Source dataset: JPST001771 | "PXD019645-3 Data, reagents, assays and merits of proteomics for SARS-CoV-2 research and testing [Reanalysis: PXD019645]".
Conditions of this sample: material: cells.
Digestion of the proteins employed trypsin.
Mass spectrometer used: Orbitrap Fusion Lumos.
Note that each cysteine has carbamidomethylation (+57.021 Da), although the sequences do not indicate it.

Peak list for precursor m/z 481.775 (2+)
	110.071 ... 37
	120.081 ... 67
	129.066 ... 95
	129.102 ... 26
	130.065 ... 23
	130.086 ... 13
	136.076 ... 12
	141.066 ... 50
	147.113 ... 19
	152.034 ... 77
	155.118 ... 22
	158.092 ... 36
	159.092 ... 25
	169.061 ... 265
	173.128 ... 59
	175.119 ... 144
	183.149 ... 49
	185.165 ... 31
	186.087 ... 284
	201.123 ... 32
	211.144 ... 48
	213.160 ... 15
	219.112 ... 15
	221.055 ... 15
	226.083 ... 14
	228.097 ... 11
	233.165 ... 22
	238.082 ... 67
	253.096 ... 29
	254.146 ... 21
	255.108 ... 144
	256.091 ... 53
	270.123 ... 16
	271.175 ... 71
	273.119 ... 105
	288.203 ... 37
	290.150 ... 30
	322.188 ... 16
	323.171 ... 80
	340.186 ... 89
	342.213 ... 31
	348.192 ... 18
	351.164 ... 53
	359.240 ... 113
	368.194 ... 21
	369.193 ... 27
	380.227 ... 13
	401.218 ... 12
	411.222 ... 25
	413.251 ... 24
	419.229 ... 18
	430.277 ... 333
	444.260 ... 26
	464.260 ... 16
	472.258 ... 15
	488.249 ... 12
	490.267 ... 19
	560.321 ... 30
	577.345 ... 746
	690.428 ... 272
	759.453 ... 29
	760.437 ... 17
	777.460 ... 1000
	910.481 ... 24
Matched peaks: 175.119: y1; 288.203: y2; 359.240: y3; 430.277: y4; 577.345: y5; 690.428: y6; 777.460: y7; 186.087: b2; 273.119: b3; 271.175: y2-NH3; 342.213: y3-NH3; 413.251: y4-NH3; 560.321: y5-NH3; 759.453: y7-H2O; 760.437: y7-NH3; 380.227: y7-H2O++; 444.260: y8-H2O++; 169.061: b2-NH3; 255.108: b3-H2O; 256.091: b3-NH3; 368.194: b4-H2O; 158.092: a2; 173.128: int SL-CO; 201.123: int SL; 219.112: int FA; 290.150: int FAA; 348.192: int SLF; 419.229: int SLFA; 120.081: imm(F)
Matches: {"GQSLFAALR": 0.99}
Formula: C43H71N13O12; Theoretical neutral mass: 961.5345 Da; Share of listed intensity explained: 78%; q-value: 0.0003; Order not shown by the fragments: G1-Q2